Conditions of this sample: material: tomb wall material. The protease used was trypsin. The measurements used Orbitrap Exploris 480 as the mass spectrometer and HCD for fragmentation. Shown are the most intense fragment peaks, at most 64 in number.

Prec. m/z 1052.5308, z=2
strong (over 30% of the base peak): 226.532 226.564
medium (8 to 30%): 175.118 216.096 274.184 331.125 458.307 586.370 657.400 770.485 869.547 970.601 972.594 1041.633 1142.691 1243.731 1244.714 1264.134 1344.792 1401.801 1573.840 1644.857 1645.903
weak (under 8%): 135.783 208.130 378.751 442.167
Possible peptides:
* TNDEAGDGTTTATVLAQAIVR (prob. 0.99)
Theoretical neutral mass: 2103.0444 Da | Observed mass: 2103.047 Da
Labelled peaks: 1401.801 [y14], 175.118 [y1], 657.400 [y6], 1573.840 [y16], 1243.731 [y12], 770.485 [y7], 970.601 [y9], 1142.691 [y11], 1041.633 [y10], 869.547 [y8], 331.125 [b3], 1344.792 [y13], 216.096 [b2], 586.370 [y5], 458.307 [y4], 274.184 [y2]